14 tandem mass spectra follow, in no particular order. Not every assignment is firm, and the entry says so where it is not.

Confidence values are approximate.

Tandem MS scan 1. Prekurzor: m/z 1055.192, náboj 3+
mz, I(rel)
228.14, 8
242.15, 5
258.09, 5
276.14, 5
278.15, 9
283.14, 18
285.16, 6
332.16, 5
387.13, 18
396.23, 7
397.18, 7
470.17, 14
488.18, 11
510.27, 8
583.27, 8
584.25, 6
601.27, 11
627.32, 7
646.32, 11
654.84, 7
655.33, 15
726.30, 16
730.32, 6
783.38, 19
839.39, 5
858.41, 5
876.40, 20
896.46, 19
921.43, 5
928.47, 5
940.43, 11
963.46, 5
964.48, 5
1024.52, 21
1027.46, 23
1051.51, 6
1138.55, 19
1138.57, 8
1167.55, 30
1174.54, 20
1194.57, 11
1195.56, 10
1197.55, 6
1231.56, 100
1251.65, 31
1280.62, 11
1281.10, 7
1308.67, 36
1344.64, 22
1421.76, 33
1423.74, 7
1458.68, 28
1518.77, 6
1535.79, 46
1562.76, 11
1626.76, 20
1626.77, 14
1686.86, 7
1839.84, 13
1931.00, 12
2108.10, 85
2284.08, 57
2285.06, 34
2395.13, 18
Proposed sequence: unassigned

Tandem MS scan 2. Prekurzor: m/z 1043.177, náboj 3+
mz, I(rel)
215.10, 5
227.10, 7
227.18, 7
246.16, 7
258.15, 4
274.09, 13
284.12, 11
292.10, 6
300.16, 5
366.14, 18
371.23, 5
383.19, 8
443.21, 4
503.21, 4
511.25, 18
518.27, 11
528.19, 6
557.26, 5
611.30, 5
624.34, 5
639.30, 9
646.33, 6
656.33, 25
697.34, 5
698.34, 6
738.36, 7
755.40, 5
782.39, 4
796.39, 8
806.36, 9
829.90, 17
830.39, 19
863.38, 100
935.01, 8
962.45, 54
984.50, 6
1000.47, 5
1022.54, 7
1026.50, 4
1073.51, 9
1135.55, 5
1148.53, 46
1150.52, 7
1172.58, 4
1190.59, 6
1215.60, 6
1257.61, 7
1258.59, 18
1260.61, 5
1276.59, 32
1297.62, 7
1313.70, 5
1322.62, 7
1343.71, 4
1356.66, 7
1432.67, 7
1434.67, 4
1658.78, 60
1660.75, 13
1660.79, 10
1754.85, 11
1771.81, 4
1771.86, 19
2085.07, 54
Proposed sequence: DVLDNVVQTSDAVLPEGVQWVGC(cam)QGSQAR - 99%
Fragment assignments: 215.10 [b2]; 227.10 [int. PE]; 246.16 [y2]; 284.12 [int. PEG]; 383.19 [int. PEGV]; 443.21 [b4]; 503.21 [int. WVGC(cam)]; 511.25 [int. PEGVQ]; 518.27 [y5]; 557.26 [b5]; 639.30 [b6-NH3]; 646.33 [y6]; 656.33 [b6]; 697.34 [int. PEGVQW]; 738.36 [b7-NH3]; 755.40 [b7]; 806.36 [y7]; 829.90 [y15++]; 863.38 [y8]; 962.45 [y9]; 984.50 [b9]; 1148.53 [y10]; 1257.61 [b12]; 1258.59 [y11-H2O]; 1276.59 [y11]; 1356.66 [b13]; 1432.67 [y13]; 1658.78 [y15]; 1754.85 [y16-NH3]; 1771.86 [y16]

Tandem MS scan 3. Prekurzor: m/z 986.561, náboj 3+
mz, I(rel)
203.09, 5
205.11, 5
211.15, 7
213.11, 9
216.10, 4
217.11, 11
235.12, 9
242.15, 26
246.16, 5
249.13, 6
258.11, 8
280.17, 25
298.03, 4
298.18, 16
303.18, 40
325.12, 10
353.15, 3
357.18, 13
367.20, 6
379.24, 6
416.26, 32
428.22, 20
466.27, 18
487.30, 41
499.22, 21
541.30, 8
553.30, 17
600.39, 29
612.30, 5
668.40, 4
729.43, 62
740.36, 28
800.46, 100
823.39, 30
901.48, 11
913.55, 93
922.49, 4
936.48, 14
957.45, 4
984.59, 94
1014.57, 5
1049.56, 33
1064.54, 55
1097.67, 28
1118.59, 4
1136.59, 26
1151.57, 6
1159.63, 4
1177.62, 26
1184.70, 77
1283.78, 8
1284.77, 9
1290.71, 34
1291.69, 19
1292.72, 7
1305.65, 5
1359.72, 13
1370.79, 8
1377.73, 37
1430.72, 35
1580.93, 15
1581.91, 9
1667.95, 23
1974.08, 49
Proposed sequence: LQPGSEQPNIIISPLSVSLALAELALGAR - 99%
Fragment assignments: 211.15 [int. PL]; 242.15 [b2]; 246.16 [y2]; 258.11 [int. EQ]; 280.17 [int. ISP-H2O]; 298.18 [int. ISP]; 303.18 [y3]; 416.26 [y4]; 487.30 [y5]; 499.22 [int. PGSEQ]; 600.39 [y6]; 612.30 [b6]; 729.43 [y7]; 740.36 [b7]; 800.46 [y8]; 913.55 [y9]; 984.59 [y10]; 1064.54 [b10]; 1097.67 [y11]; 1177.62 [b11]; 1184.70 [y12]; 1283.78 [y13]; 1290.71 [b12]; 1359.72 [b13-H2O]; 1370.79 [y14]; 1377.73 [b13]; 1580.93 [y16]; 1667.95 [y17]; 1974.08 [b19]

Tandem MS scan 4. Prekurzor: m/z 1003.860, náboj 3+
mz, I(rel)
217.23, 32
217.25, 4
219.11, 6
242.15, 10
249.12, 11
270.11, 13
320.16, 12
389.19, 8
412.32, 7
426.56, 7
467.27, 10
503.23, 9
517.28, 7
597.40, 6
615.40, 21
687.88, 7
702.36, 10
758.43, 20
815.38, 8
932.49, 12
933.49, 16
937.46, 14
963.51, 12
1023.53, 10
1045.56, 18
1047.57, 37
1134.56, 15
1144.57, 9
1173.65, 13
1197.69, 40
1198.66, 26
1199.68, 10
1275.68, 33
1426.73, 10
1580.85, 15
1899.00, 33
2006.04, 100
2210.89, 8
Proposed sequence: none found

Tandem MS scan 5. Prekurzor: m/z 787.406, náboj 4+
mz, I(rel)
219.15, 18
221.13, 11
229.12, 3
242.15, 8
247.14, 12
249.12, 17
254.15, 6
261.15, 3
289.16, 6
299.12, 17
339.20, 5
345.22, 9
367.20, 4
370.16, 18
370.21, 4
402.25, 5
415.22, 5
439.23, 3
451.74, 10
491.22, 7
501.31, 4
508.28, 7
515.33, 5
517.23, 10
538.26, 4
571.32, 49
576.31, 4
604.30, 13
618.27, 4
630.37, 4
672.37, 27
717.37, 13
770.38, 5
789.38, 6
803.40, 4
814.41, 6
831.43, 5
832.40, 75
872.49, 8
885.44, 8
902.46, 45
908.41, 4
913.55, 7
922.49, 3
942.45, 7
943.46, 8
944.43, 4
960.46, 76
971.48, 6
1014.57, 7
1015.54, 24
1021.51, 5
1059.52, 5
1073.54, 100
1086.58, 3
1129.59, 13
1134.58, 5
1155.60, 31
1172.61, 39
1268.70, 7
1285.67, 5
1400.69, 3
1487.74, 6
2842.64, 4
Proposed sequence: VFEDIINAIASIAGSSASDLVLQC(cam)TPEGIR - 99%
Fragment assignments: 219.15 [a2]; 229.12 [int. DI]; 242.15 [int. LQ]; 247.14 [b2]; 345.22 [y3]; 370.21 [int. NAIA]; 415.22 [int. SDLV]; 491.22 [b4]; 571.32 [y5]; 576.31 [a5]; 604.30 [b5]; 672.37 [y6]; 814.41 [b7-NH3]; 831.43 [b7]; 832.40 [y7]; 885.44 [b8-NH3]; 902.46 [b8]; 942.45 [y8-H2O]; 943.46 [y8-H2O 13C]; 960.46 [y8]; 1015.54 [b9]; 1073.54 [y9]; 1086.58 [b10]; 1155.60 [b11-H2O]; 1172.61 [y10]; 1268.70 [b12-H2O]; 1487.74 [y13]

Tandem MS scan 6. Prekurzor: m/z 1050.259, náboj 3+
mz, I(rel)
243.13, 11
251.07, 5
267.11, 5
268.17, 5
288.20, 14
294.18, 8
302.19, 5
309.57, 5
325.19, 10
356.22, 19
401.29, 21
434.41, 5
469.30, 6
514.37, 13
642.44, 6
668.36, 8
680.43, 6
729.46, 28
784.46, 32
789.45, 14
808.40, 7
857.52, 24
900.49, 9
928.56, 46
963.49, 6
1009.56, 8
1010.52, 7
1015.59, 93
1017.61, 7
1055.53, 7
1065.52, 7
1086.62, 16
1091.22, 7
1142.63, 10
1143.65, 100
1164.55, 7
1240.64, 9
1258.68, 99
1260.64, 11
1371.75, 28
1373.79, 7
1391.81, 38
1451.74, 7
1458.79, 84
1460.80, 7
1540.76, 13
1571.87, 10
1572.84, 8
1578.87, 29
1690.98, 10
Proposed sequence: ELLLKPDLLLDQWLSLDGASAQSQILLR - 99%
Fragment assignments: 243.13 [b2]; 288.20 [y2]; 356.22 [b3]; 401.29 [y3]; 469.30 [b4]; 514.37 [y4]; 729.46 [y6]; 789.45 [b13++]; 857.52 [y7]; 928.56 [y8]; 1015.59 [y9]; 1086.62 [y10]; 1143.65 [y11]; 1258.68 [y12]; 1371.75 [y13]; 1373.79 [b12-H2O]; 1391.81 [b12]; 1458.79 [y14]; 1571.87 [y15]; 1690.98 [b14]

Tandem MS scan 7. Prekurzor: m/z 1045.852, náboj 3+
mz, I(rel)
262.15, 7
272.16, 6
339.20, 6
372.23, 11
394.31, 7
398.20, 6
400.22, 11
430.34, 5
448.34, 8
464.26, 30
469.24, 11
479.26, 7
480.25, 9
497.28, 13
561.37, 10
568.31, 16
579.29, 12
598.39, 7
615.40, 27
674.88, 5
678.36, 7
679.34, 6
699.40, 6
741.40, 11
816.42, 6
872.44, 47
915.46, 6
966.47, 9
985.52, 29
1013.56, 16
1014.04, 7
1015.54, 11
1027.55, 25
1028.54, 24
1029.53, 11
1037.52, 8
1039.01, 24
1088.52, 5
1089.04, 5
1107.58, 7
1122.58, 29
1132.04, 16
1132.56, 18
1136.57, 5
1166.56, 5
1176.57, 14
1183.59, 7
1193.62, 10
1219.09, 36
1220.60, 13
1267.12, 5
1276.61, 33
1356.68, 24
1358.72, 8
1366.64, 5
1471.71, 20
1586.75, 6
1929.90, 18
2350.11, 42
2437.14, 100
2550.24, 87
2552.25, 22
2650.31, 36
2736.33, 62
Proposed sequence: GLTGASVLSSSVFTELDDYAHLGHVDAAFR - 99%
Fragment assignments: 272.16 [b3]; 372.23 [a5]; 400.22 [b5]; 464.26 [y4]; 469.24 [b6-H2O]; 568.31 [b7-H2O]; 579.29 [y5]; 678.36 [y6]; 699.40 [b8]; 872.44 [y8]; 985.52 [y9]; 1039.01 [y18++]; 1088.52 [y19++]; 1122.58 [y10]; 1132.04 [y20++]; 1132.56 [b22++]; 1166.56 [y21-H2O++]; 1193.62 [y11]; 1219.09 [y22++]; 1220.60 [b24-H2O++]; 1267.12 [y23-NH3++]; 1356.68 [y12]; 1471.71 [y13]; 1586.75 [y14]; 1929.90 [y17]; 2350.11 [y21]; 2437.14 [y22]; 2550.24 [y23]; 2736.33 [y25]

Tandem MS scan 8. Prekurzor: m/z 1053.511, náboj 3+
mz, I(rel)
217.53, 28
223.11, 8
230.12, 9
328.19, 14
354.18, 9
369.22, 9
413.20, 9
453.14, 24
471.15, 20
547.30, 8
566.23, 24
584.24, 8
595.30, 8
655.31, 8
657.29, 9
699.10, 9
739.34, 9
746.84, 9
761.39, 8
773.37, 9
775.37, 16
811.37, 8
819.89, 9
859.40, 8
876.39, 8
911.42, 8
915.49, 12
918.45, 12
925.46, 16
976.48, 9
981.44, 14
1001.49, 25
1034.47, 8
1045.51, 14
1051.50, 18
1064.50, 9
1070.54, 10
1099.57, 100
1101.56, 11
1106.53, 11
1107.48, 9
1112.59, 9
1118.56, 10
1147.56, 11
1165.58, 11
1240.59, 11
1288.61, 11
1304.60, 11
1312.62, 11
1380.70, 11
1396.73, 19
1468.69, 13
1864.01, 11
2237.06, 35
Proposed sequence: no peptide assigned

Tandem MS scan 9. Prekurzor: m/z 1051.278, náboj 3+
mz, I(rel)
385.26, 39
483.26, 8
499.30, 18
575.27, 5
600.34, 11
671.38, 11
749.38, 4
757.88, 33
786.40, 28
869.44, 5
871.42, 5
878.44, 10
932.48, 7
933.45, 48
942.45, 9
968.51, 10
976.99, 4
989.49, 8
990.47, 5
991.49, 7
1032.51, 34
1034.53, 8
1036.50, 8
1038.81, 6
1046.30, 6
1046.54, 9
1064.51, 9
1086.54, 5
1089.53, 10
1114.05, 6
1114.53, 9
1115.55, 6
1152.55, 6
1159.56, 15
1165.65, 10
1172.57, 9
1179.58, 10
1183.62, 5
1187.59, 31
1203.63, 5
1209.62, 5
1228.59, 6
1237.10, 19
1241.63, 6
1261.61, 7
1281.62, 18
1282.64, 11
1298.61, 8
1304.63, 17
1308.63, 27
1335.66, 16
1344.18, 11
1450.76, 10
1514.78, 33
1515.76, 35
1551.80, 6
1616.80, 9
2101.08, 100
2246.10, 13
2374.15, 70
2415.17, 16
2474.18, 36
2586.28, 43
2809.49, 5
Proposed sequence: no confident match

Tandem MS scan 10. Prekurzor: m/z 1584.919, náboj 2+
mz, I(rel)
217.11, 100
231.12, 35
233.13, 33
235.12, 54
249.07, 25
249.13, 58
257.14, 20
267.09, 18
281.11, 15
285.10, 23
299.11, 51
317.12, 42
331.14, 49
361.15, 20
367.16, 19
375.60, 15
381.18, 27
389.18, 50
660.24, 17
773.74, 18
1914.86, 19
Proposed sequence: unidentified

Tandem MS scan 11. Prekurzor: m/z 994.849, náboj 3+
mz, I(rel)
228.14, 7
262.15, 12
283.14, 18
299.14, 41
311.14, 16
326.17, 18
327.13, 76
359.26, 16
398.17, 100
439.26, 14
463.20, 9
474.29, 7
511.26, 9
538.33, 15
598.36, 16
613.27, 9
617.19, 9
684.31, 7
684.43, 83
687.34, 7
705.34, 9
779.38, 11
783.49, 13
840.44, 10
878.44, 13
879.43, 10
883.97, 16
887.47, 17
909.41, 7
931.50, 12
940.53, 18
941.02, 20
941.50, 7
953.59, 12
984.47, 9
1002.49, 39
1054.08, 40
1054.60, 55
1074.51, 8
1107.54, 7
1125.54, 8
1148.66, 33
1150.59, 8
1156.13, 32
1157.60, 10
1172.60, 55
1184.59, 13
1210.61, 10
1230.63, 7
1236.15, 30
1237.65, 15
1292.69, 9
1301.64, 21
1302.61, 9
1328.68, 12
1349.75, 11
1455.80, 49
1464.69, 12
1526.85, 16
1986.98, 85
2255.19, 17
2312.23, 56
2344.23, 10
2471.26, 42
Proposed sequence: unidentified

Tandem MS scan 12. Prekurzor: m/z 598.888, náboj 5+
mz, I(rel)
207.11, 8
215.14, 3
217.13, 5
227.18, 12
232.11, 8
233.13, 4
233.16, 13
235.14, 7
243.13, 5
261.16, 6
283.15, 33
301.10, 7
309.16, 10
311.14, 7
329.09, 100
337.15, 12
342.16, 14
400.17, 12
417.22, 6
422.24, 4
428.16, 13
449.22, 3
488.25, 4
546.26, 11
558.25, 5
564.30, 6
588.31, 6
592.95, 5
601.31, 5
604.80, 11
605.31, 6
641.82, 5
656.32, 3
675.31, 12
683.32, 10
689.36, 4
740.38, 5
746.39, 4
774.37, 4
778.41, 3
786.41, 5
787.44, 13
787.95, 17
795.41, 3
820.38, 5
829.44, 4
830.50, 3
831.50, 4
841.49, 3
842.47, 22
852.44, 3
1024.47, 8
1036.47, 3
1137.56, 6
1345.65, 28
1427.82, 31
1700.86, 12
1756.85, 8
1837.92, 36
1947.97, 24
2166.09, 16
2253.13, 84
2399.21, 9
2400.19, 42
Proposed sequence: (pyro)-QGC(cam)VYFSTVQHELLHALGFHHEQNR - 99%
Fragment assignments: 215.14 [int. EL-CO]; 227.18 [int. LL]; 243.13 [int. EL]; 283.15 [int. YF-CO]; 301.10 [a3]; 311.14 [int. YF]; 329.09 [b3]; 342.16 [y5++]; 400.17 [a4]; 417.22 [y3]; 428.16 [b4]; 449.22 [y11+++]; 546.26 [y4]; 604.80 [y10++]; 656.32 [b17+++]; 683.32 [y5]; 786.41 [y13++]; 820.38 [y6]; 1024.47 [y8]; 1137.56 [y9]; 1345.65 [y11]; 1700.86 [y14]; 1837.92 [y15]; 1947.97 [y16-H2O]; 2166.09 [y18]; 2253.13 [y19]; 2400.19 [y20]

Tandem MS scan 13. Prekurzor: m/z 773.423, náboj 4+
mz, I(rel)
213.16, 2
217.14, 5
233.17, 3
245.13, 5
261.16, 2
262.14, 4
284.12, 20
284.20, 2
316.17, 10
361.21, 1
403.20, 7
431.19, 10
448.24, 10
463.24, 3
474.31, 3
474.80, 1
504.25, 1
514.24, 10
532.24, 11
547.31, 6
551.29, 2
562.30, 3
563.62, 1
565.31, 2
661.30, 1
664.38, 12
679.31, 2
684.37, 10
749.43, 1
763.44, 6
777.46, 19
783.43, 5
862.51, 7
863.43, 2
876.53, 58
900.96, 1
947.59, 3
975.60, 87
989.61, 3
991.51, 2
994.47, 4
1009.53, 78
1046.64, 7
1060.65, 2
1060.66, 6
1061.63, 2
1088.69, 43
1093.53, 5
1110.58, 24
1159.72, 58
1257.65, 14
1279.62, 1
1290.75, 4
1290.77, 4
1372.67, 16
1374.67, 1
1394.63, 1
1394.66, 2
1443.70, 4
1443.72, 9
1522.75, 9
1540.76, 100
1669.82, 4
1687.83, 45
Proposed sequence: ILSHNVIVVIAMLFPADFTPEVHVSVDK - 99%
Fragment assignments: 213.16 [int. VI]; 217.14 [int. ML-CO]; 233.17 [int. LF-CO]; 245.13 [int. ML]; 261.16 [int. LF]; 262.14 [y2]; 284.12 [int. PAD]; 284.20 [int. VIA]; 316.17 [int. IAM]; 361.21 [y3]; 431.19 [int. FPAD]; 448.24 [y4]; 463.24 [int. AMLF]; 532.24 [int. PADFT]; 547.31 [y5]; 562.30 [int. PEVHV]; 565.31 [b5]; 664.38 [b6]; 684.37 [y6]; 777.46 [b7]; 783.43 [y7]; 876.53 [b8]; 900.96 [y16++]; 975.60 [b9]; 1009.53 [y9]; 1088.69 [b10]; 1110.58 [y10]; 1159.72 [b11]; 1257.65 [y11]; 1290.75 [b12]; 1372.67 [y12]; 1443.72 [y13]; 1522.75 [y14-H2O]; 1540.76 [y14]; 1669.82 [y15-H2O]; 1687.83 [y15]

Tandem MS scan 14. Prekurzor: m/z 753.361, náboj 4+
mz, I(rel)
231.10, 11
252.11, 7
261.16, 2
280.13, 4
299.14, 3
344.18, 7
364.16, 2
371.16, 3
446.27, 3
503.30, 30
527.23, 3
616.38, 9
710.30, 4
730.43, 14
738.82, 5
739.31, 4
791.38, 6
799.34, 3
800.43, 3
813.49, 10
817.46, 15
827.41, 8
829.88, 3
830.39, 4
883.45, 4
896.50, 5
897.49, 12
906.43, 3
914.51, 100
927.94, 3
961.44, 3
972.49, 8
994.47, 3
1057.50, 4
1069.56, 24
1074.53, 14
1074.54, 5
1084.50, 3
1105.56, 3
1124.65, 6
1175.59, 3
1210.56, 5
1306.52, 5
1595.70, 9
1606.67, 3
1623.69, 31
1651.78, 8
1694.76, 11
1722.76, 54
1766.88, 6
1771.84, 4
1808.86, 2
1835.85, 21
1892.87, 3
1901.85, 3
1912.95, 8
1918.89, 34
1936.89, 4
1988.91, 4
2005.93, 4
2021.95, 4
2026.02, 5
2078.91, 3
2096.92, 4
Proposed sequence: HNHGFM(ox)WNEHLGFVLTC(cam)PSNLGTGLR - 98%
Fragment assignments: 252.11 [b2]; 299.14 [int. PSN]; 371.16 [b3-H2O]; 446.27 [y4]; 503.30 [y5]; 616.38 [y6]; 710.30 [b11++]; 730.43 [y7]; 738.82 [b12++]; 800.43 [y8-NH3]; 817.46 [y8]; 896.50 [y9-H2O]; 897.49 [y9-NH3]; 914.51 [y9]; 1057.50 [y10-NH3]; 1074.54 [y10]; 1175.59 [y11]; 1306.52 [b10]; 1595.70 [a13]; 1606.67 [b13-NH3]; 1623.69 [b13]; 1694.76 [a14]; 1722.76 [b14]; 1835.85 [b15]; 1918.89 [b16-H2O]; 1936.89 [b16]; 2078.91 [b17-H2O]; 2096.92 [b17]

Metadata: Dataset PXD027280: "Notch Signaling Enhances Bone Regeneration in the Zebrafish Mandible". organism=Danio rerio. The digesting enzyme was trypsin. The experiment used Q Exactive HF as its mass spectrometer. Processing: isotope clusters collapsed and converted to charge 1; other peaks left as measured.